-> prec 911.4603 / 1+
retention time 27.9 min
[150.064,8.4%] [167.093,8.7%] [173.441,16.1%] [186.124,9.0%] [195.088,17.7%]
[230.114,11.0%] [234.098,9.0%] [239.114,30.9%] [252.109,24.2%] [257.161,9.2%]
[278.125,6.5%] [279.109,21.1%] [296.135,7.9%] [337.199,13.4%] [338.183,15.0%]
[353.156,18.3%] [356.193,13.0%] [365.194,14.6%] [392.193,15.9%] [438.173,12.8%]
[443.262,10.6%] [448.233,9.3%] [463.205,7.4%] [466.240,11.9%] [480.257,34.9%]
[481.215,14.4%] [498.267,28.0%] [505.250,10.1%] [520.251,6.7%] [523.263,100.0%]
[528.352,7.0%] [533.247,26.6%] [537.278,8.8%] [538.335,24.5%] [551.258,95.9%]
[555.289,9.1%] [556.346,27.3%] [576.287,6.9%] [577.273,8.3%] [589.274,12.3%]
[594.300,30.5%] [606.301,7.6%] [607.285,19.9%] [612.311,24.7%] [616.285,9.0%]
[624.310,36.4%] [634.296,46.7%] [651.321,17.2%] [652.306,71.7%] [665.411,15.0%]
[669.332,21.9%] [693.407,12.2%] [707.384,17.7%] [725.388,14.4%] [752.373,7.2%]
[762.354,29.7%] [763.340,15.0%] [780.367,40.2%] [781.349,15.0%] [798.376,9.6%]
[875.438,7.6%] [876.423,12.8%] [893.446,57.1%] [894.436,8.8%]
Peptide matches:
#1 GEIGGHTQI	almost certain, 99%
PTMs: none; Molecular formula: C38H62N12O14; Precursor error: +2.4 ppm; Explained intensity: 65%; Cleavages seen: 7 of 8; Organism: Homo sapiens
What each peak is: int(GH-CO) (167.093) | int(GH) (195.088) | int(TQ) (230.114) | int(HT) (239.114) | int(GGH) (252.109) | int(GHT-H2O) (278.125) | int(GHT) (296.135) | int(GGHT) (353.156) | int(IGGH) (365.194) | y4-H2O (480.257) | y4 (498.267) | a6 (523.263) | b6-H2O (533.247) | y5-H2O (537.278) | b6 (551.258) | y5 (555.289) | y6-H2O (594.300) | y6 (612.311) | a7 (624.310) | b7-H2O (634.296) | b7 (652.306) | y7-H2O (707.384) | y7 (725.388) | a8 (752.373) | b8-H2O (762.354) | b8-NH3 (763.340) | b8 (780.367) | prec-H2O (893.446) | prec-NH3 (894.436)

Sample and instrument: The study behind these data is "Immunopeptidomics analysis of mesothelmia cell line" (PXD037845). Sampled organism(s): Homo sapiens. The experiment did not involve protease digestion of the sample. Measurements were performed with Orbitrap Fusion as the instrument.